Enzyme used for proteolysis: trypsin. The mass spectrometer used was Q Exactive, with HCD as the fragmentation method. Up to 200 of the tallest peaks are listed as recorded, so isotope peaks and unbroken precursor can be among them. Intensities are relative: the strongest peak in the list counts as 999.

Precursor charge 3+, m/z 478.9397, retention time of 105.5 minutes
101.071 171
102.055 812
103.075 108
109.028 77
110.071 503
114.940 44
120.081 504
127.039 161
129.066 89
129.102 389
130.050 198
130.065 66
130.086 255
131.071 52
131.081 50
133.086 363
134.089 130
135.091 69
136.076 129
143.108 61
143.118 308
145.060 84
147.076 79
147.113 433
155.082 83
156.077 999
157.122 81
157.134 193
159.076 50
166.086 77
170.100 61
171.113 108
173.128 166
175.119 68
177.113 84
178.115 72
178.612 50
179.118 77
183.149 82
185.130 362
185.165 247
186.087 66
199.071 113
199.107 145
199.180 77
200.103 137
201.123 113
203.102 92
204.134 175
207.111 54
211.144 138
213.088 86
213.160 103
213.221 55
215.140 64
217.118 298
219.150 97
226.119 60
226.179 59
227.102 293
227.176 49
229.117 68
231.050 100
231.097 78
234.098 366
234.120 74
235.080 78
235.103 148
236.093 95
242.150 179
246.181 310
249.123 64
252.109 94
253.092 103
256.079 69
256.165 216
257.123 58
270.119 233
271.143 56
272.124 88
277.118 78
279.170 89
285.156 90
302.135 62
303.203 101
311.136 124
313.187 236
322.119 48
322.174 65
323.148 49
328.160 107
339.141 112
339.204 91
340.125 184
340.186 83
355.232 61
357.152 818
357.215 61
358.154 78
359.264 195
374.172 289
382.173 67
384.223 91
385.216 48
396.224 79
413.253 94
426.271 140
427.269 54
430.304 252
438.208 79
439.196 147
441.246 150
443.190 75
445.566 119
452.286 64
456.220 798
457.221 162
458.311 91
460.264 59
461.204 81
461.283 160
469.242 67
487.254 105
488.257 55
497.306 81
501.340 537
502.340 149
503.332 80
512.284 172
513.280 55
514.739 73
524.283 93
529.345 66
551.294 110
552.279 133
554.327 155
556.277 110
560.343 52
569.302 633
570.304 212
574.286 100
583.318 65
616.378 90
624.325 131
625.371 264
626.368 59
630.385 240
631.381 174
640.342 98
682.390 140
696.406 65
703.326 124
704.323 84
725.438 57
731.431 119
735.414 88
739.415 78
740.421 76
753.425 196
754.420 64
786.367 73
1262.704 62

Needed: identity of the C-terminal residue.
H = histidine.

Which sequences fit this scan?
IAIQAGAAGIIVSNH [99%]

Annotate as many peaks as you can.
101.071 → immonium Q
110.071 → immonium H
156.077 → y1
157.134 → a2
185.130 → b2
200.103 → internal AGA
242.150 → internal AGI
252.109 → y2-H2O
253.092 → y2-NH3
257.123 → internal QAG
270.119 → y2
285.156 → y5²⁺
313.187 → internal AIQ
328.160 → internal QAGA
339.141 → y3-H2O
340.125 → y3-NH3
355.232 → internal AGII
357.152 → y3
358.154 → y3+i
384.223 → internal AIQA
426.271 → b4
438.208 → y4-H2O
439.196 → y4-NH3
441.246 → y9²⁺
456.220 → y4
457.221 → y4+i
497.306 → b5
551.294 → y5-H2O
552.279 → y5-NH3
554.327 → b6
569.302 → y5
570.304 → y5+i
625.371 → b7
682.390 → y6
696.406 → b8
735.414 → b9-H2O
739.415 → y7
740.421 → y7+i
753.425 → b9
1262.704 → b14-NH3

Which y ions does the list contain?
y1, y2, y3, y4, y5, y6, y7 and y9.

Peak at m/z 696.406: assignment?
At m/z 696.406 the ion is b8, which denotes the first 8 residues (IAIQAGAA), charge 1+.